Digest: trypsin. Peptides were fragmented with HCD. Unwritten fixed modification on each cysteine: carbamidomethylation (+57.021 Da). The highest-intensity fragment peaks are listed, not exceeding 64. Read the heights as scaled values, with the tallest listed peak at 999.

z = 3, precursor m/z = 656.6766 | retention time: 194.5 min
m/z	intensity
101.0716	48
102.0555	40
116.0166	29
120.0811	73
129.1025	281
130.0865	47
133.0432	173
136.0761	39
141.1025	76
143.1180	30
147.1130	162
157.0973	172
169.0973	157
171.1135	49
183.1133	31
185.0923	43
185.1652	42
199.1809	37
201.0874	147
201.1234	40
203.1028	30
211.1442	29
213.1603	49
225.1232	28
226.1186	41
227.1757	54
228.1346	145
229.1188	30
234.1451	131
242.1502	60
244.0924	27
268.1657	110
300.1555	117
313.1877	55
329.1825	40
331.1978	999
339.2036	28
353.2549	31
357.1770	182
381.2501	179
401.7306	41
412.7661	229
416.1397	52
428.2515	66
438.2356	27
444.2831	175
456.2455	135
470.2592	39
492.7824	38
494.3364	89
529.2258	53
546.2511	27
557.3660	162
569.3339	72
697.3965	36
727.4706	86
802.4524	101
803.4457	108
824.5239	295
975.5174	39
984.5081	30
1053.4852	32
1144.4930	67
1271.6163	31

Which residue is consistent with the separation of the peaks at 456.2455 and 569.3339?
The residue matching the gap of 113.0884 is leucine or isoleucine (L/I), residue mass 113.0841.

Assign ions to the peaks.
147.11 → y1 +K
234.15 → y2 +S
331.20 → y3 +P
444.28 → y4 +I
557.37 → y5 +L
727.47 → y7 +AV
824.52 → y8 +P
412.77 → y8++
492.78 → y9++ +C
157.10 → b2 +GV
228.13 → b3 +A
357.18 → b4 +E
456.25 → b5 +V
569.33 → b6 +L
1144.49 → b11
130.09 → y1-NH3
313.19 → y3-H2O
438.24 → b5-H2O
129.10 → a2
329.18 → a4
428.25 → a5
984.51 → precursor++
141.10 → internal PA-CO
143.12 → internal VA-CO
169.10 → internal PA
171.11 → internal VA
185.09 → internal PS
185.17 → internal VL-CO
199.18 → internal LI-CO
201.09 → internal AE
201.12 → internal EV-CO
211.14 → internal IP
213.16 → internal VL
227.18 → internal LI
229.12 → internal EV
242.15 → internal LQ
244.09 → internal QD
268.17 → internal PAV
300.16 → internal VAE
381.25 → internal PAVL
416.14 → internal QDGD
470.26 → internal EVLQ
494.34 → internal PAVLI
101.07 → imm(Q)
102.06 → imm(E)
133.04 → imm(C(cam))

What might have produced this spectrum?
GVAEVLQDGDCPAVLIPSK
Confidence: almost certain
Other possibilities: none close

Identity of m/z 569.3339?
m/z 569.3339 is labelled b6, which refers to the first 6 residues (GVAEVL), charge 1+.